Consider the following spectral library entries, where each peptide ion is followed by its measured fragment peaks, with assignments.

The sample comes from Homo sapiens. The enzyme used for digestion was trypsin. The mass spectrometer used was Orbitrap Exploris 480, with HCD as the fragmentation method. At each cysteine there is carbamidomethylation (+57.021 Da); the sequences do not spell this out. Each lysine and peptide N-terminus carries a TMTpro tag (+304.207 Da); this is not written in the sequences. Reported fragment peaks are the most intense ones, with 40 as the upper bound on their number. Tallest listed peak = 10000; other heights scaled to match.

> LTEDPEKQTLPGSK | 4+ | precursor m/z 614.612
(110.0713,1637),(155.0815,1069) PG internal,(175.1190,976),(195.0765,608),(199.1078,1024) PE-CO internal
(212.1031,1050),(213.0869,741) DP internal,(227.1027,1496) PE internal,(230.1703,2520),(305.2146,2974) cleaved tag
(330.2060,1349),(337.7117,618) y4-H2O²⁺,(346.7168,3136) y4²⁺,(388.2881,2705),(394.2354,765)
(418.2987,2317) b1,(435.7540,887),(451.3199,2117) y1,(501.3354,595) b2-H2O,(519.3462,1435) b2
(538.3522,1790) y2,(561.3689,849) KQ internal,(562.3174,1119),(595.3738,3700) y3,(644.4056,1386)
(648.3895,2043) b3,(659.4052,942) PEK internal,(661.3841,1003),(691.4255,664),(692.4267,10000) y4
(697.4136,502),(711.4105,2683) b7²⁺,(745.4062,658) b4-H2O,(759.3649,535),(762.4150,534)
(763.4168,9428) b4,(775.4371,689) b8²⁺,(816.9586,1350) b9-H2O²⁺,(825.9639,763) b9²⁺,(870.5003,708)
P(correct): 99%

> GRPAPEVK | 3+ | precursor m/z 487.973
(154.1499,856),(227.1024,1156),(230.1700,2003),(234.6479,1147),(259.6718,766) b2²⁺
(299.6850,1057) b3-NH3²⁺,(305.2144,776) cleaved tag,(329.7193,720),(363.2206,720),(364.2179,928)
(451.3195,2162) y1,(456.7643,1087) b6²⁺,(468.2886,749),(501.3100,2804) b2-NH3,(515.3055,885)
(550.3879,1470) y2,(616.8733,1345),(621.3663,746),(645.3841,1182),(652.8913,1112)
(653.3929,2036),(653.8961,6968),(654.3962,7964),(669.4000,1697) b4-NH3,(679.4304,749) y3
(757.4047,726),(758.4042,833),(776.4830,1777) y4,(874.4834,859),(875.4831,873)
(912.5218,919) b6,(1077.6232,1159),(1078.6227,1305),(1134.6440,2131),(1147.6471,1773)
(1149.6561,2237),(1151.6692,10000),(1153.6660,9446),(1180.6678,1862),(1182.6647,1887)
P(correct): 99%

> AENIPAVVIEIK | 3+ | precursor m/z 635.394
(110.0713,588),(120.0808,705),(136.0756,726),(141.1022,1416) PA-CO internal,(169.0971,4375) PA internal
(185.1647,842) VI-CO internal,(197.1284,303),(213.1597,475) VI internal,(215.1390,657) IE-CO internal,(230.1702,1290)
(240.1706,904),(243.1339,612) IE internal,(268.1655,2472) PAV internal,(305.2145,845) cleaved tag,(310.1723,338)
(339.2387,324),(352.7165,382),(366.7141,1479),(367.2341,399) PAVV internal,(376.2514,873) b1
(388.2879,424),(415.2403,1127),(450.7592,739),(451.3198,5850) y1,(500.2938,330)
(505.2944,981) b2,(564.4039,3674) y2,(567.2805,394),(591.3422,451) a3,(619.3370,7417) b3
(675.4361,613) y3-H2O,(693.4464,2347) y3,(704.4269,1796) a4,(714.4086,330) b4-H2O,(732.4211,10000) b4
(806.5302,1383) y4,(900.5107,3137) b6,(905.5986,440) y5,(999.5800,958) b7,(1098.6488,294) b8
P(correct): 99%

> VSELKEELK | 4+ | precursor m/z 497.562
(110.0712,527),(120.0808,649),(136.0756,1254),(194.6475,871),(197.1283,1141)
(199.0712,552),(215.1389,563),(230.1701,2421),(231.0975,585) EE-CO internal,(241.0819,1010) EE-H2O internal
(259.0923,737) EE internal,(305.2144,7300) cleaved tag,(321.6982,478),(376.2877,1054) a1,(388.2878,5698)
(404.2826,3794) b1,(451.3197,9956) y1,(461.3041,1578),(473.3042,1643) b2-H2O,(491.3146,2289) b2
(562.3153,704),(562.3518,1234) KE internal,(564.4039,4604) y2,(569.3779,1113),(583.3752,4158) b5²⁺
(592.3622,1469) a3,(602.3471,1364) b3-H2O,(605.3208,682),(620.3572,10000) b3,(633.8993,673)
(647.8965,1830) b6²⁺,(661.3841,728),(675.4359,951) y3-H2O,(691.3945,512) KEE internal,(693.4461,1152) y3
(712.4183,738) b7²⁺,(733.4416,949) b4,(750.4680,505),(822.4883,612) y4,(1010.6256,682)
P(correct): 99%